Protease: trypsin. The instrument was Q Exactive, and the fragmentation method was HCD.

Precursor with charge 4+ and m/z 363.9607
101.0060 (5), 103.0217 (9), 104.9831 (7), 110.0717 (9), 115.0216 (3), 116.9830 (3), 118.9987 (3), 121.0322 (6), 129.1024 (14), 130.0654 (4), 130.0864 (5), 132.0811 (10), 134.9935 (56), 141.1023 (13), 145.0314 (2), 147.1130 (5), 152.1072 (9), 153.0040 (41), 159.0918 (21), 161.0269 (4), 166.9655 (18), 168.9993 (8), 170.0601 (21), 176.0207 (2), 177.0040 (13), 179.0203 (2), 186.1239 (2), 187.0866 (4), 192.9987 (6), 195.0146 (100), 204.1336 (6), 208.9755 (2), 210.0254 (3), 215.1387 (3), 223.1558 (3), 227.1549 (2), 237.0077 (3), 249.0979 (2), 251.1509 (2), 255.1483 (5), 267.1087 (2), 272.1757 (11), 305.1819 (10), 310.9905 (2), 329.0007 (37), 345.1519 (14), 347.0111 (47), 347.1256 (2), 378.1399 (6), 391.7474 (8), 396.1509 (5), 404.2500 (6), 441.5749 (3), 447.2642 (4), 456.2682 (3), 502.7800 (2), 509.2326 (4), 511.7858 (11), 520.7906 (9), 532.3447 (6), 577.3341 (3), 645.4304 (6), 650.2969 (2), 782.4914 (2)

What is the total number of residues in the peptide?
Peptide length = 12 residues.

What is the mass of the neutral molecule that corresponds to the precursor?
1451.814 Da, calculated as (m/z − 1.00728) × 4.

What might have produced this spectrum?
LWIEEHIKVTGK
Probability: 0.99

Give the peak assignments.
147.1130 [y1], 204.1336 [y2], 305.1819 [y3], 404.2500 [y4], 532.3447 [y5], 645.4304 [y6], 782.4914 [y7], 391.7474 [y7++], 456.2682 [y8++], 520.7906 [y9++], 577.3341 [y10++], 129.1024 [y1-H2O], 130.0864 [y1-NH3], 186.1239 [y2-H2O], 447.2642 [y8-H2O++], 511.7858 [y9-H2O++], 272.1757 [a2], 110.0717 [H immonium], 159.0918 [W immonium]

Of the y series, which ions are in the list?
y1, y2, y3, y4, y5, y6, y7, y8, y9 and y10.

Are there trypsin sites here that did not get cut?
1, namely after K8.